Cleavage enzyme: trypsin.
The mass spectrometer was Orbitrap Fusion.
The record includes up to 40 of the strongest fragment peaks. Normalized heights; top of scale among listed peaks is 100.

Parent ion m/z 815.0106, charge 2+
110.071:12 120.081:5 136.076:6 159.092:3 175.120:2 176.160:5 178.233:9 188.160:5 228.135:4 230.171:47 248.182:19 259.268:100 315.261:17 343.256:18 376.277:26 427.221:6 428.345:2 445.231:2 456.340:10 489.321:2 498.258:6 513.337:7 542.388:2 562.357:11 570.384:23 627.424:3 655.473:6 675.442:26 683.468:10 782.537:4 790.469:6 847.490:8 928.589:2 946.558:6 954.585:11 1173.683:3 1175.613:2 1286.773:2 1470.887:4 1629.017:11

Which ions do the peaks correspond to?
mz,ion
376.277,y1
562.357,y2
675.442,y3
790.469,y4
847.490,y5
946.558,y6
1173.683,y8
1286.773,y9
343.256,b1
456.340,b2
570.384,b3
683.468,b4
782.537,b5
954.585,b7
315.261,a1
428.345,a2
542.388,a3
655.473,a4
1629.017,parent
228.135,int(IN)
159.092,immonium W
230.171,intact tag

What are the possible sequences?
[TMT6plex]-IINIVGN[Deamidated]LWK[TMT6plex] - 99%

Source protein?
NADPH-dependent reductase BacG (bacG, P39644), residues 136 to 145.

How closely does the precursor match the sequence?
The theoretical m/z is 815.0106, which gives an error of 0.0 ppm.

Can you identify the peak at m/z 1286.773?
The signal at m/z 1286.773 corresponds to y9, namely the last 9 residues (INIVGNLWK), charge 1+.

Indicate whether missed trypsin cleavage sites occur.
None were missed.